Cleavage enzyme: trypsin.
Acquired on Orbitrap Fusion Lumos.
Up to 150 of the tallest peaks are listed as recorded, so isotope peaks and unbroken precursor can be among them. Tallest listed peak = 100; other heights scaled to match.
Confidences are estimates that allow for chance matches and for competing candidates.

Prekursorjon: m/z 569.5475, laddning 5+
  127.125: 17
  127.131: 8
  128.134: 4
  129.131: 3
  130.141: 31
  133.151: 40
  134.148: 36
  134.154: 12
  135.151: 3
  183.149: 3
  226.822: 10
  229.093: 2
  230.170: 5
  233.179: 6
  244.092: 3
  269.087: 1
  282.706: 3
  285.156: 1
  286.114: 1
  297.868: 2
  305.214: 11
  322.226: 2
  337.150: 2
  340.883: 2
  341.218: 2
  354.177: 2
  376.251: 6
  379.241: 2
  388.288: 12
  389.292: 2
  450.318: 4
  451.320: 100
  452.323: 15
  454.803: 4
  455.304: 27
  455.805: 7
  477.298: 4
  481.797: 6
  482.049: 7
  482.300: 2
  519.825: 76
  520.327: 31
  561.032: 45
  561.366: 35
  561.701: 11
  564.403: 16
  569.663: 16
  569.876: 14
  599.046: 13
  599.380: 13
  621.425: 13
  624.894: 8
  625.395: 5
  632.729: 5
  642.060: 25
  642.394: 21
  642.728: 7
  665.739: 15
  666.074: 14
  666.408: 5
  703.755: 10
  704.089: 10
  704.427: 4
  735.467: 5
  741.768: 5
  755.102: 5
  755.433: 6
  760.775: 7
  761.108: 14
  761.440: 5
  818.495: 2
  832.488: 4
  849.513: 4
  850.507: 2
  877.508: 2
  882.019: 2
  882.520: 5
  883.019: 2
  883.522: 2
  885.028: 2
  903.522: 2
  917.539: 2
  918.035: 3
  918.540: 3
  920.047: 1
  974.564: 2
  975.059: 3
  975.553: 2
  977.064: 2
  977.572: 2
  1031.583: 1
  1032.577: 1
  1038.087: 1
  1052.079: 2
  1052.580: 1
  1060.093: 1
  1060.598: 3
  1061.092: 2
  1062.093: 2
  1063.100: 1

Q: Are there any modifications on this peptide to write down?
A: Yes, specifically a TMTpro tag on the N-terminus, a TMTpro tag on K3, a TMTpro tag on K7 and a TMTpro tag on K15.

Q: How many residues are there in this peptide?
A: A total of 15 residues.

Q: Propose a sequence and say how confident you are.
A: (+304.21)-ATK(+304.21)EPIK(+304.21)NEANNGLK(+304.21) (almost certain, 99%)

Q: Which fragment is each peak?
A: 127.13 -> reporter ion, 127.13 -> reporter ion, 128.13 -> reporter ion, 129.13 -> reporter ion, 130.14 -> reporter ion, 133.15 -> reporter ion, 134.15 -> reporter ion, 134.15 -> reporter ion, 135.15 -> reporter ion, 229.09 -> internal-NN, 244.09 -> internal-NE, 282.71 -> y2^2, 285.16 -> internal-NGL, 286.11 -> internal-NNG, 305.21 -> cleaved tag, 376.25 -> b1, 451.32 -> y1, 452.32 -> y1 13C, 455.30 -> b3^2, 455.81 -> b3^2 13C, 477.30 -> b2, 519.83 -> b4^2, 520.33 -> b4^2 13C, 561.03 -> b7^3, 561.37 -> b7^3 13C, 561.70 -> b7^3 13C2, 564.40 -> y2, 599.05 -> b8^3, 599.38 -> b8^3 13C, 621.43 -> y3, 624.89 -> b6^2, 625.40 -> b6^2 13C, 642.06 -> b9^3, 642.39 -> b9^3 13C, 642.73 -> b9^3 13C2, 665.74 -> b10^3, 666.07 -> b10^3 13C, 666.41 -> b10^3 13C2, 703.76 -> b11^3, 704.09 -> b11^3 13C, 704.43 -> b11^3 13C2, 735.47 -> y4, 741.77 -> b12^3, 760.78 -> b13^3, 761.11 -> b13^3 13C, 761.44 -> b13^3 13C2, 832.49 -> y5-17, 849.51 -> y5, 903.52 -> y6-17, 1031.58 -> y7-18